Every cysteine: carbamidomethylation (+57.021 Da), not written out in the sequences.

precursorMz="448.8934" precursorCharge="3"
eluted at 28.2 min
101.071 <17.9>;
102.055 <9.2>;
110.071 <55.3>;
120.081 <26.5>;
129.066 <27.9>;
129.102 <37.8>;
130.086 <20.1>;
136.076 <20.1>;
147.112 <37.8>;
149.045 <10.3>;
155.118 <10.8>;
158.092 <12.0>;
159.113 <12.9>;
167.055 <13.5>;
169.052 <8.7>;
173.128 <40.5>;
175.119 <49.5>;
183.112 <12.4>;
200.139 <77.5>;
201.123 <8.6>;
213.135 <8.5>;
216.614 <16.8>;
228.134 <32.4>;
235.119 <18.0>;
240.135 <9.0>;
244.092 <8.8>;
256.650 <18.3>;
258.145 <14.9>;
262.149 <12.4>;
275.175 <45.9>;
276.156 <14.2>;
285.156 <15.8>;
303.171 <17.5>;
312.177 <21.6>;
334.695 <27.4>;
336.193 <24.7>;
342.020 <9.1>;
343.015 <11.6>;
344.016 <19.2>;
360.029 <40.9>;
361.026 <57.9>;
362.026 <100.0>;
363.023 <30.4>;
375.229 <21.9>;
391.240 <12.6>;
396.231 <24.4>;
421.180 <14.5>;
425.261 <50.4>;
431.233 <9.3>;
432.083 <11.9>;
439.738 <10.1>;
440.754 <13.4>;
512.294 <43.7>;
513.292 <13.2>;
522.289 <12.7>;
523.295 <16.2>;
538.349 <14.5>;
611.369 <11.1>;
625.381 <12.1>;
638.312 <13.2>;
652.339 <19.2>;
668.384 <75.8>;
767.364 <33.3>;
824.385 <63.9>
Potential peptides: {"HPEGPDSSILHR": "99%"}
Modifications: none | Theoretical neutral mass: 1343.6582 Da | Precursor mass error: +0.1 ppm | Intensity explained: 17% | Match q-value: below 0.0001 | Neutral mass: 1343.658 Da | Residues whose order the peaks leave open: H1-P2, E3-G4, P5-S7
Labelled peaks:
101.071 <17.9> (none);
102.055 <9.2> (imm(E));
110.071 <55.3> (imm(H));
120.081 <26.5> (none);
129.066 <27.9> (none);
129.102 <37.8> (none);
130.086 <20.1> (none);
136.076 <20.1> (none);
147.112 <37.8> (none);
149.045 <10.3> (none);
155.118 <10.8> (none);
158.092 <12.0> (y1-NH3);
159.113 <12.9> (none);
167.055 <13.5> (none);
169.052 <8.7> (none);
173.128 <40.5> (none);
175.119 <49.5> (y1);
183.112 <12.4> (none);
200.139 <77.5> (none);
201.123 <8.6> (none);
213.135 <8.5> (y3(2+));
216.614 <16.8> (none);
228.134 <32.4> (none);
235.119 <18.0> (b2);
240.135 <9.0> (none);
244.092 <8.8> (none);
256.650 <18.3> (none);
258.145 <14.9> (none);
262.149 <12.4> (none);
275.175 <45.9> (none);
276.156 <14.2> (none);
285.156 <15.8> (none);
303.171 <17.5> (none);
312.177 <21.6> (y2);
334.695 <27.4> (none);
336.193 <24.7> (none);
342.020 <9.1> (none);
343.015 <11.6> (none);
344.016 <19.2> (none);
360.029 <40.9> (none);
361.026 <57.9> (none);
362.026 <100.0> (none);
363.023 <30.4> (none);
375.229 <21.9> (none);
391.240 <12.6> (none);
396.231 <24.4> (none);
421.180 <14.5> (b4);
425.261 <50.4> (y3);
431.233 <9.3> (none);
432.083 <11.9> (none);
439.738 <10.1> (none);
440.754 <13.4> (none);
512.294 <43.7> (none);
513.292 <13.2> (none);
522.289 <12.7> (none);
523.295 <16.2> (none);
538.349 <14.5> (y4);
611.369 <11.1> (none);
625.381 <12.1> (y5);
638.312 <13.2> (none);
652.339 <19.2> (none);
668.384 <75.8> (none);
767.364 <33.3> (none);
824.385 <63.9> (none)

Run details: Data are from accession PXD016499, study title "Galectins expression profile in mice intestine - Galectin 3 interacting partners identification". Taxonomy: Mus musculus. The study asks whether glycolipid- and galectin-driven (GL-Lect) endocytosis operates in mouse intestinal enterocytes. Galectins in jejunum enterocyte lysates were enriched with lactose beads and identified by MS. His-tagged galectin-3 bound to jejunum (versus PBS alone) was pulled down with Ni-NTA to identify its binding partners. Conditions of this sample: strain: C57BL/6; material: jejunum enterocytes. Enzymatic digestion was performed using trypsin. Fragment ions were generated by HCD.